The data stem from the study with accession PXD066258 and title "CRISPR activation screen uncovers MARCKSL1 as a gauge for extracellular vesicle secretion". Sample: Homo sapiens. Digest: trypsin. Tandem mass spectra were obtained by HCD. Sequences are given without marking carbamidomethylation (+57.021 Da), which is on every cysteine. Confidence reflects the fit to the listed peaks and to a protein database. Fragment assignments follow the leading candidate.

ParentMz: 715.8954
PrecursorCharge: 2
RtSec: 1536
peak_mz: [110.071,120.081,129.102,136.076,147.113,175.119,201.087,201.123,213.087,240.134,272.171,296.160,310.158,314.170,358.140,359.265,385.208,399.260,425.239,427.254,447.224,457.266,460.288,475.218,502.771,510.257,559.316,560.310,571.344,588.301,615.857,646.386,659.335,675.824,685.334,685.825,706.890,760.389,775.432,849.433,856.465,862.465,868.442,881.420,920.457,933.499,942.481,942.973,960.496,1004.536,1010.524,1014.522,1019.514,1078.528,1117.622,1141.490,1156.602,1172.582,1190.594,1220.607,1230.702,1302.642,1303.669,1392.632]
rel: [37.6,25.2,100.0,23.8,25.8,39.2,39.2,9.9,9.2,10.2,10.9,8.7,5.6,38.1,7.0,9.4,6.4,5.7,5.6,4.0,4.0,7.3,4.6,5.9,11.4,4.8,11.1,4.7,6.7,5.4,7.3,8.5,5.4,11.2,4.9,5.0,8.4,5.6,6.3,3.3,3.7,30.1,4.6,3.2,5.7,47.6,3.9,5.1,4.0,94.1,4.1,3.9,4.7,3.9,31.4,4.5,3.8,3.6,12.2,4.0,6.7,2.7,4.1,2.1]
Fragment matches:
| m/z | ion |
|---|---|
| 175.119 | y1 |
| 201.087 | b2 |
| 296.160 | b3-H2O |
| 314.170 | b3 |
| 399.260 | a4 |
| 427.254 | b4 |
| 502.771 | y9^2+ |
| 559.316 | y10^2+ |
| 615.857 | y11^2+ |
| 646.386 | y5 |
| 706.890 | precursor-H2O^2+ |
| 775.432 | y6 |
| 862.465 | y7 |
| 868.442 | b9-H2O |
| 933.499 | y8 |
| 1004.536 | y9 |
| 1117.622 | y10 |
| 1230.702 | y11 |
Possible identities: {"EALIAASETLKER": "98%"}
Share of listed intensity explained: 48% | From protein: Structural maintenance of chromosomes protein 4 (SMC4, Q9NTJ3) | Organism: Homo sapiens | Observed mass: 1429.776 Da